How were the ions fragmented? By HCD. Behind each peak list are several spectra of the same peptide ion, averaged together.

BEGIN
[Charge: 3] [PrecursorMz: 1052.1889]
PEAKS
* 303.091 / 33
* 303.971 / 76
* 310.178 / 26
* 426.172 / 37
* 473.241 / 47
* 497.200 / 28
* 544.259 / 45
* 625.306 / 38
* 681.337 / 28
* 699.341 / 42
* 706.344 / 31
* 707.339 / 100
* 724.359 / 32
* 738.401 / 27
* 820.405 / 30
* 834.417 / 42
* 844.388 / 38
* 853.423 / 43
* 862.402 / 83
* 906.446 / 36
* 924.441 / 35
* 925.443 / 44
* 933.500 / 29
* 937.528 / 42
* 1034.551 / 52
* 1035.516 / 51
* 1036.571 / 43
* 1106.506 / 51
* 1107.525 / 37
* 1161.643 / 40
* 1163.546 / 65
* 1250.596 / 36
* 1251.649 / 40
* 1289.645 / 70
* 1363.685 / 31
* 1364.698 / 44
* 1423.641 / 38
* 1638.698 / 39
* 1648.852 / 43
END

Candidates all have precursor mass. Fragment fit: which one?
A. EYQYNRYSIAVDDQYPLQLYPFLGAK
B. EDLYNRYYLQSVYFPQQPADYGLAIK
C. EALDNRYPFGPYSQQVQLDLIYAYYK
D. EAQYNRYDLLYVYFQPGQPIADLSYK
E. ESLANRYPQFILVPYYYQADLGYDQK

It's C: EALDNRYPFGPYSQQVQLDLIYAYYK. b and y ions with a match: 1 for A, 1 for B, 15 for C, 4 for D and 1 for E.

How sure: 99%
Explained peaks: 310.178 -> y2+, 473.241 -> y3+, 544.259 -> y4+, 681.337 -> b6-H2O+, 699.341 -> b6+, 707.339 -> y5+, 820.405 -> y6+, 834.417 -> a7+, 844.388 -> b7-H2O+, 862.402 -> b7+, 924.441 -> b16-H2O++, 933.500 -> y7+, 1106.506 -> b9+, 1107.525 -> b9+ 13C, 1161.643 -> y9+, 1163.546 -> b10+, 1289.645 -> y10+, 1363.685 -> y22++, 1423.641 -> b12+, 1638.698 -> b14+